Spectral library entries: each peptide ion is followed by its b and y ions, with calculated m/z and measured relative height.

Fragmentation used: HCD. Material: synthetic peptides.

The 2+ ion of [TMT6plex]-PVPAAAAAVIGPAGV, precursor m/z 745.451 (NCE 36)
[118.086, 2] y1
[175.108, 4] y2
[246.145, 8] y3
[343.198, 65] y4
[400.219, 55] y5
[426.291, 59] b2
[513.303, 12] y6
[523.344, 3] b3
[594.381, 13] b4
[612.372, 1] y7
[665.418, 27] b5
[807.493, 43] b7
[878.530, 100] b8
[977.598, 78] b9
[1090.682, 25] b10
[1147.704, 19] b11

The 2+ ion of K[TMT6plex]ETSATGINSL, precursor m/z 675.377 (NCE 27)
[132.102, 1] y1
[219.134, 2] y2
[333.177, 7] y3
[424.240, 1] b6++
[446.261, 1] y4
[452.750, 6] b7++
[487.308, 2] b2
[503.282, 2] y5
[509.293, 5] b8++
[566.314, 3] b9++
[588.355, 2] b3
[604.330, 2] y6
[609.830, 12] b10++
[675.367, 100] y7
[746.425, 8] b5
[847.472, 6] b6
[904.494, 8] b7
[1017.578, 13] b8
[1131.621, 1] b9

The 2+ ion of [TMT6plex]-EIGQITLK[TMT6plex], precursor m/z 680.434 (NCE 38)
[359.213, 100] b1
[376.276, 62] y1
[472.297, 40] b2
[489.360, 30] y2
[529.318, 21] b3
[590.407, 61] y3
[657.377, 59] b4
[703.492, 29] y4
[770.461, 35] b5
[831.550, 9] y5
[871.509, 24] b6
[888.572, 49] y6
[984.593, 15] b7
[1001.656, 33] y7

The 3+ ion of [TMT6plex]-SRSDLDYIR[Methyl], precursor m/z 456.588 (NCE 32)
[189.135, 34] y1
[233.145, 1] y3++
[237.155, 8] b2++
[280.671, 3] b3++
[302.219, 6] y2
[317.202, 1] b1
[338.185, 100] b4++
[394.727, 3] b5++
[452.240, 92] b6++
[465.282, 48] y3
[526.280, 1] y8++
[533.772, 28] b7++
[580.309, 30] y4
[590.314, 13] b8++
[675.362, 1] b4
[693.393, 31] y5
[808.420, 3] y6
[895.452, 4] y7
[903.473, 4] b6
[1066.537, 3] b7

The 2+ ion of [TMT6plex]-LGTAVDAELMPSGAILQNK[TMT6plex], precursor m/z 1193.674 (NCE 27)
[343.254, 22] b1
[376.276, 19] y1
[400.276, 6] b2
[490.319, 23] y2
[501.323, 14] b3
[572.361, 19] b4
[618.377, 25] y3
[671.429, 30] b5
[731.461, 24] y4
[786.456, 81] b6
[844.545, 9] y5
[857.493, 14] b7
[915.582, 4] y6
[972.604, 6] y7
[986.536, 30] b8
[1059.636, 3] y8
[1099.620, 39] b9
[1156.689, 100] y9
[1230.660, 69] b10
[1287.729, 19] y10
[1400.813, 9] y11
[1414.745, 2] b12
[1529.856, 3] y12
[1600.893, 10] y13
[1715.920, 3] y14